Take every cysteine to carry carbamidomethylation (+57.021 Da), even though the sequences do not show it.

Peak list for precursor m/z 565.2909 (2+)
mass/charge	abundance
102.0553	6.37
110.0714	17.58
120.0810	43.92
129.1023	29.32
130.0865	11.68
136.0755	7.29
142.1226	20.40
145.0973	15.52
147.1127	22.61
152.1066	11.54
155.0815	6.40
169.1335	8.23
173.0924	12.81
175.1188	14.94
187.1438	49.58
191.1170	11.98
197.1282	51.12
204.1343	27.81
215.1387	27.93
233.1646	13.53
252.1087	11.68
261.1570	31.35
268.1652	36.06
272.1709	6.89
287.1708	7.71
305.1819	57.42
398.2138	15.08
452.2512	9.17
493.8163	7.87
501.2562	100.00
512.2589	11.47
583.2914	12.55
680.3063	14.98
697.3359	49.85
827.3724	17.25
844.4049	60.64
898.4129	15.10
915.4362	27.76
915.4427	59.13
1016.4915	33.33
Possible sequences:
#1 LTAFNANHNK	confident
PTMs: none
Chemical formula: C49H76N16O15
Theoretical neutral mass: 1128.5676 Da
Mass error: -0.3 ppm
Matched intensity: 66%
Bond coverage: 9 of 9
Observed mass: 1128.567 Da
Order not fixed by the main ion series: none
Annotation: y1 147.11; y2 261.16; y3 398.21; y4 512.26; y5 583.29; y6 697.34; y7 844.40; y8 915.44; y9 1016.49; b2 215.14; y1-H2O 129.10; y1-NH3 130.09; y6-NH3 680.31; y7-NH3 827.37; y8-NH3 898.41; b2-H2O 197.13; b3-H2O 268.17; a2 187.14; TA-CO internal 145.10; TA-H2O internal 155.08; TA internal 173.09; NH internal 252.11; imm(H) 110.07; imm(F) 120.08

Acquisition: Sample from Danio rerio. Sample details: material: larval heads. The proteins underwent trypsin digestion. Tandem mass spectra were obtained on Q Exactive. These are deconvoluted peaks, so an ion of higher charge, the precursor included, can appear at its 1+ m/z.